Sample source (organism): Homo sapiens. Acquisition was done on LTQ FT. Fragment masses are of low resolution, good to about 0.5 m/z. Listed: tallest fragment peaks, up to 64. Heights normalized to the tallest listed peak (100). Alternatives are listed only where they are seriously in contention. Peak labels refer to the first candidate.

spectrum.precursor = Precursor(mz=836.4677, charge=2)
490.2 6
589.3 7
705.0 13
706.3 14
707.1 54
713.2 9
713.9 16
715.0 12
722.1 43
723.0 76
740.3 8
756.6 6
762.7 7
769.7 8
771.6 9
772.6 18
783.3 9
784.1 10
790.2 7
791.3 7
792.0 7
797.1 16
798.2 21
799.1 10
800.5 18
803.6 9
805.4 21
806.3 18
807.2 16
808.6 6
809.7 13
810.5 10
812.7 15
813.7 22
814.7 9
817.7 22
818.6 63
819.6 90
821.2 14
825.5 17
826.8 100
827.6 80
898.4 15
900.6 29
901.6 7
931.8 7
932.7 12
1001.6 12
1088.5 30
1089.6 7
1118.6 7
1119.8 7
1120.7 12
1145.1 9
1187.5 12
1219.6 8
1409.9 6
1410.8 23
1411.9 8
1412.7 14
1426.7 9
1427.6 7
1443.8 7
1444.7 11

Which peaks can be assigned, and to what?
y4 at 490.2, y5 at 589.3, b7 at 772.6, y7 at 803.6, y8 at 900.6, y8 M+1 at 901.6, y9 at 1001.6, y10 at 1088.5, y10 M+1 at 1089.6, y11 at 1187.5, b13 at 1410.8

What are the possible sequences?
1. K[+15.9949]VP[+15.9949]QVSTPTLVEVSR, very high, 99%

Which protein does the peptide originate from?
Albumin (ALB, P02768), residues 438 to 452.

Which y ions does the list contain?
y4, y5, y7, y8, y9, y10 and y11.

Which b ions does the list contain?
b7 and b13.

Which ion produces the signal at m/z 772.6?
Peak at m/z 772.6, assigned b7: the first 7 residues (KVPQVST), charge 1+.